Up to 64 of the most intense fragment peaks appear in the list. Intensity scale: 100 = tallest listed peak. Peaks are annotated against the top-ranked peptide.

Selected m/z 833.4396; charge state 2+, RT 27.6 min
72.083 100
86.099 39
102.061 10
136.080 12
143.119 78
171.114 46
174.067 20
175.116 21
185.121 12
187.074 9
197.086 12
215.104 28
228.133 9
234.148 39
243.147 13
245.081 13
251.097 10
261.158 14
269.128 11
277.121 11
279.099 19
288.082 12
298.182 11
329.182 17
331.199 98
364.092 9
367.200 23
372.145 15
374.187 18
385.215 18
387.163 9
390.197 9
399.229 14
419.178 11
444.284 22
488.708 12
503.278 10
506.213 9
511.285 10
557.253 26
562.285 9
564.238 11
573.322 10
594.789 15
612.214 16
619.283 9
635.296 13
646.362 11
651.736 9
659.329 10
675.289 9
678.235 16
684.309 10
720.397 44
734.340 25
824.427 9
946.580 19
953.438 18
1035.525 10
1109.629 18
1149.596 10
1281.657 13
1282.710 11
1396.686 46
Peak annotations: {"234.148": "y2+ +SK", "331.199": "y3+ +P", "444.284": "y4+ +L", "573.322": "y5+ +E", "720.397": "y6+ +F", "946.580": "y8+ +II", "1109.629": "y9+ +Y", "1281.657": "y11+ +GD", "1396.686": "y12+ +D", "171.114": "b2+ +GL", "385.215": "b4+ +VD", "557.253": "b6+ +GD", "367.200": "b4-H2O+", "143.119": "a2+", "824.427": "p-H2O++", "215.104": "int. VD", "261.158": "int. IF", "277.121": "int. FE", "279.099": "int. DY", "288.082": "int. DGD", "298.182": "int. LPS", "72.083": "V immonium", "86.099": "L/I immonium"}
Suggested sequence: GLVDGDYIIFELPSK - 99%
PTMs: none; Calculated mass: 1664.8661 Da; Error: -0.9 ppm; Intensity explained: 59%; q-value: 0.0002; Protein: Uncharacterized protein LOC107964671 (LOC107964671, A0A7M7L547); Species: Apis mellifera; Precursor neutral mass: 1664.865 Da; Residues whose order the peaks leave open: G1-L2, G5-D6, S14-K15

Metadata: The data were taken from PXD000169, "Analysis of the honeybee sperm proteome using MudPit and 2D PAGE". Sample source (organism): Apis mellifera. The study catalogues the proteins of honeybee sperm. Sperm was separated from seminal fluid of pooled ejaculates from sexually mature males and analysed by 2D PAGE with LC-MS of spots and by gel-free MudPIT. Semen from mature males pooled, sperm pelleted by repeated centrifugation in Hayes solution; trypsin digestion; MudPIT: strong cation exchange then C18 reverse-phase HPLC on Agilent QTOF; 2D PAGE spots on C18 with Agilent ion trap. Peptides were produced with trypsin as the protease.